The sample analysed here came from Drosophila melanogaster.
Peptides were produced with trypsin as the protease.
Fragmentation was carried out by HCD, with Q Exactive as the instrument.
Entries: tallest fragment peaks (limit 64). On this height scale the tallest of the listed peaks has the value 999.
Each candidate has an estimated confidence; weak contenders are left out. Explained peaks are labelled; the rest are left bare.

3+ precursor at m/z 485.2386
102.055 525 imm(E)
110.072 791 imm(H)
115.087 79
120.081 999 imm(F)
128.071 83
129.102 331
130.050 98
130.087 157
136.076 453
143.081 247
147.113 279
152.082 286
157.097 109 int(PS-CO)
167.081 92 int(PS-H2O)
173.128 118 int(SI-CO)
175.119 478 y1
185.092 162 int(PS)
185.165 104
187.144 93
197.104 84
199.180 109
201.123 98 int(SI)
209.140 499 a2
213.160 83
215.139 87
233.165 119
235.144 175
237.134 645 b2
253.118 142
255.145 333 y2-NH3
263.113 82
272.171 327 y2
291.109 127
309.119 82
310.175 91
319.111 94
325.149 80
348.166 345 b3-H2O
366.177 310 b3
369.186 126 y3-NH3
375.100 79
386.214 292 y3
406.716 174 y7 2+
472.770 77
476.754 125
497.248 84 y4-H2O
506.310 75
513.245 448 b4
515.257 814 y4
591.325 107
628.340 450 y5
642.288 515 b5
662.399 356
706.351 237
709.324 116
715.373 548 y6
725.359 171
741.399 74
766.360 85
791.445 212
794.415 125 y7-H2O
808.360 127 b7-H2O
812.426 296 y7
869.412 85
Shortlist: {"HVEFEPSIENPR": "99%"}
PTMs: none
Elemental formula: C64H96N18O21
Precursor error: -4.0 ppm
From protein: Protein piwi (piwi, Q9VKM1)
Species: Drosophila melanogaster
Precursor neutral mass: 1452.694 Da
Peptide ends: one end was not made by the enzyme
Stretches of unproven order: H1-V2